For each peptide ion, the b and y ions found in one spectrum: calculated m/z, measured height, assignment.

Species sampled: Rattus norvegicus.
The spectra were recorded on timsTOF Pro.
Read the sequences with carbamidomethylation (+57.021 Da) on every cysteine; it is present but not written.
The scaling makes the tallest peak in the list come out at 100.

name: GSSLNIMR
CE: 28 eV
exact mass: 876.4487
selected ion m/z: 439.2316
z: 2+
mz & Abund (%) & ion \\
306.159 & 21 & y2 \\
419.243 & 89 & y3 \\
533.286 & 100 & y4 \\
646.370 & 32 & y5 \\
703.344 & 29 & b7 \\
733.403 & 70 & y6 \\

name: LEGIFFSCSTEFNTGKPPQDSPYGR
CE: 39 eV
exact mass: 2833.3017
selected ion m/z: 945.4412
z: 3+
mz & Abund (%) & ion \\
243.134 & 78 & b2 \\
300.155 & 52 & b3 \\
413.239 & 42 & b4 \\
508.743 & 100 & y9++ \\
560.308 & 29 & b5 \\
579.289 & 53 & y5 \\
601.302 & 67 & y11++ \\
707.376 & 29 & b6 \\
846.902 & 42 & y15++ \\
919.427 & 35 & y8 \\
1016.480 & 17 & y9 \\
1020.958 & 44 & y18++ \\
1041.471 & 15 & b9 \\
1064.474 & 59 & y19++ \\
1138.008 & 55 & y20++ \\
1211.542 & 66 & y21++ \\
1296.595 & 15 & y23++ \\
1361.116 & 44 & y24++ \\

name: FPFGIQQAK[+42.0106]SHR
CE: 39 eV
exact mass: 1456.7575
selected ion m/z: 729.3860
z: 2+
mz & Abund (%) & ion \\
245.128 & 70 & b2 \\
312.178 & 40 & y2 \\
392.197 & 45 & b3 \\
399.210 & 64 & y3 \\
449.218 & 53 & b4 \\
562.302 & 32 & b5 \\
569.315 & 93 & y4 \\
640.353 & 44 & y5 \\
690.361 & 45 & b6 \\
768.411 & 83 & y6 \\
818.420 & 45 & b7 \\
889.457 & 41 & b8 \\
896.470 & 46 & y7 \\
1009.554 & 46 & y8 \\
1059.562 & 35 & b9 \\
1066.575 & 100 & y9 \\
1146.594 & 57 & b10 \\
1213.644 & 39 & y10 \\
1310.696 & 35 & y11 \\

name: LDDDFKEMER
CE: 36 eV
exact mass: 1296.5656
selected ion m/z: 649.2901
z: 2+
mz & Abund (%) & ion \\
344.145 & 52 & b3 \\
435.202 & 64 & y3 \\
459.172 & 100 & b4 \\
564.245 & 48 & y4 \\
606.241 & 41 & b5 \\
692.340 & 42 & y5 \\
734.336 & 14 & b6 \\
839.408 & 15 & y6 \\
863.378 & 40 & b7 \\
954.435 & 42 & y7 \\
1069.462 & 52 & y8 \\
1184.489 & 70 & y9 \\

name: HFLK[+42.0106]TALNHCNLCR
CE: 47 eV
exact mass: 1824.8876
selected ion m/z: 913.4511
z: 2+
mz & Abund (%) & ion \\
285.135 & 61 & b2 \\
335.150 & 76 & y2 \\
398.219 & 80 & b3 \\
448.234 & 71 & y3 \\
562.277 & 71 & y4 \\
568.324 & 43 & b4 \\
669.372 & 100 & b5 \\
722.307 & 92 & y5 \\
740.409 & 56 & b6 \\
853.493 & 89 & b7 \\
859.366 & 39 & y6 \\
973.409 & 38 & y7 \\
1086.493 & 52 & y8 \\
1157.530 & 46 & y9 \\
1258.578 & 84 & y10 \\
1428.683 & 10 & y11 \\

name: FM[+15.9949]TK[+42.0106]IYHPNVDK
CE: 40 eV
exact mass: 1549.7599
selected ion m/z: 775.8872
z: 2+
mz & Abund (%) & ion \\
262.140 & 30 & y2 \\
295.111 & 47 & b2 \\
361.208 & 12 & y3 \\
396.159 & 19 & b3 \\
475.251 & 30 & y4 \\
566.264 & 26 & b4 \\
572.304 & 100 & y5 \\
679.348 & 53 & b5 \\
709.363 & 63 & y6 \\
842.412 & 35 & b6 \\
872.426 & 96 & y7 \\
979.471 & 53 & b7 \\
985.510 & 67 & y8 \\
1076.523 & 19 & b8 \\
1155.616 & 26 & y9 \\
1190.566 & 35 & b9 \\
1256.663 & 30 & y10 \\
1289.635 & 10 & b10 \\
1404.662 & 16 & b11 \\

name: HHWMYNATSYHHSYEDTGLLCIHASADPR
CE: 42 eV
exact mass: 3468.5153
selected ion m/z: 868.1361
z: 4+
mz & Abund (%) & ion \\
272.172 & 61 & y2 \\
275.125 & 46 & b2 \\
461.204 & 100 & b3 \\
513.743 & 70 & y9++ \\
545.268 & 32 & y5 \\
592.245 & 35 & b4 \\
616.305 & 46 & y6 \\
714.799 & 61 & b11++ \\
753.364 & 42 & y7 \\
755.308 & 69 & b5 \\
783.328 & 97 & b12++ \\
866.448 & 36 & y8 \\
869.351 & 57 & b6 \\
940.388 & 39 & b7 \\
952.944 & 72 & y17++ \\
1139.563 & 55 & y10 \\
1222.529 & 64 & b20++ \\
1428.590 & 42 & b11 \\

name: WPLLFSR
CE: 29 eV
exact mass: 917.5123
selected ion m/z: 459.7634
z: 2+
mz & Abund (%) & ion \\
409.219 & 26 & y3 \\
522.303 & 48 & y4 \\
635.388 & 38 & y5 \\
732.440 & 100 & y6 \\
744.408 & 22 & b6 \\

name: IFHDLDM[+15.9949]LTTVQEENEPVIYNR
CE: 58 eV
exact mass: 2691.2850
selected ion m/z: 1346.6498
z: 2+
mz & Abund (%) & ion \\
452.225 & 53 & y3 \\
565.309 & 100 & y4 \\
626.330 & 74 & b5 \\
741.357 & 71 & b6 \\
761.430 & 32 & y6 \\
888.392 & 38 & b7 \\
890.473 & 95 & y7 \\
1430.698 & 40 & b12 \\
1590.776 & 59 & y13 \\

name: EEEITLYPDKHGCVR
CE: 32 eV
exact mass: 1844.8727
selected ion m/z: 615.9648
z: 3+
mz & Abund (%) & ion \\
259.092 & 43 & b2 \\
378.700 & 49 & y6++ \\
388.135 & 51 & b3 \\
434.218 & 20 & y3 \\
484.740 & 56 & y8++ \\
491.239 & 53 & y4 \\
501.219 & 41 & b4 \\
566.272 & 85 & y9++ \\
602.267 & 18 & b5 \\
622.814 & 59 & y10++ \\
628.298 & 20 & y5 \\
673.338 & 100 & y11++ \\
715.351 & 23 & b6 \\
729.880 & 66 & y12++ \\
756.393 & 46 & y6 \\
794.401 & 92 & y13++ \\
871.420 & 45 & y7 \\
968.473 & 42 & y8 \\
1131.536 & 11 & y9 \\

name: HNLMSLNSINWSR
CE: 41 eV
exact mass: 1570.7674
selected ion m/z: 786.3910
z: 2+
mz & Abund (%) & ion \\
252.109 & 64 & b2 \\
365.193 & 100 & b3 \\
496.234 & 20 & b4 \\
562.273 & 76 & y4 \\
583.266 & 54 & b5 \\
675.357 & 34 & y5 \\
762.389 & 40 & y6 \\
876.432 & 44 & y7 \\
989.516 & 34 & y8 \\
1010.509 & 56 & b9 \\
1076.548 & 47 & y9 \\
1124.552 & 30 & b10 \\
1207.589 & 22 & y10 \\
1320.673 & 35 & y11 \\
1434.716 & 52 & y12 \\

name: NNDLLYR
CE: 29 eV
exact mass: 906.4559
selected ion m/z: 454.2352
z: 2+
mz & Abund (%) & ion \\
338.182 & 77 & y2 \\
344.120 & 80 & b3 \\
451.266 & 47 & y3 \\
564.350 & 100 & y4 \\
570.288 & 48 & b5 \\
679.377 & 95 & y5 \\
793.420 & 51 & y6 \\